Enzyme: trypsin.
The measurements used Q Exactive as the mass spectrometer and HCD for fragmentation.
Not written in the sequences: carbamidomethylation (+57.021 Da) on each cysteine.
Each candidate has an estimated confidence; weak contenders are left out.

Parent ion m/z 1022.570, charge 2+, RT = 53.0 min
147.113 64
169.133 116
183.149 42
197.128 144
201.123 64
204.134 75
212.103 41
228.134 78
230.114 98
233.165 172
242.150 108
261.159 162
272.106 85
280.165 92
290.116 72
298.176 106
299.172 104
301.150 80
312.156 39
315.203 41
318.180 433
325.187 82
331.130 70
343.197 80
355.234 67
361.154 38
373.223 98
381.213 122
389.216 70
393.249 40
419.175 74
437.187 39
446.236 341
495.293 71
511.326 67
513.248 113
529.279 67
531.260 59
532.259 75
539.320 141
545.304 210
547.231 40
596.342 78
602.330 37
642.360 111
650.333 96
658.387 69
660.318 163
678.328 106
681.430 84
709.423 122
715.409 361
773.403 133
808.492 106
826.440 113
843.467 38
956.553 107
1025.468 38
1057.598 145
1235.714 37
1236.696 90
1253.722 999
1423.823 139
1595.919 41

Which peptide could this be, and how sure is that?
IFGMTAGLPVTLQGLVGANGK (confidence 99%)

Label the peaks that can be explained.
{"1253.722": "y13", "318.180": "b3", "715.409": "y8", "446.236": "y5", "545.304": "y6", "233.165": "a2", "660.318": "b7-H2O", "261.159": "b2", "1057.598": "y11", "197.128": "PV internal", "539.320": "PVTLQ internal", "1423.823": "y15", "773.403": "b8-H2O", "169.133": "PV-CO internal", "826.440": "y9-NH3", "242.150": "LQ internal", "956.553": "y10", "678.328": "b7", "298.176": "PVT internal", "299.172": "LQG internal", "230.114": "TAG internal", "650.333": "a7", "280.165": "PVT-H2O internal", "1236.696": "y13-NH3", "272.106": "GMT-H2O internal", "325.187": "TLQ-H2O internal", "301.150": "y3-NH3", "343.197": "TLQ internal", "596.342": "PVTLQG internal", "228.134": "VGA internal", "204.134": "y2", "532.259": "b5-H2O", "290.116": "GMT internal", "389.216": "y4", "658.387": "y7", "147.113": "y1", "201.123": "VT internal", "1595.919": "y17", "212.103": "TAG-H2O internal", "437.187": "FGMT internal", "361.154": "GMTA internal", "843.467": "y9", "1235.714": "y13-H2O"}

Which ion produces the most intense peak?
For m/z 1253.722, the assignment is y13: the last 13 residues (PVTLQGLVGANGK), charge 1+.

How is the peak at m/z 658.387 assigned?
The peak at m/z 658.387 is assigned to y7, which represents the last 7 residues (LVGANGK), charge 1+.

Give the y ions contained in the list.
y1, y2, y4, y5, y6, y7, y8, y9, y10, y11, y13, y15 and y17.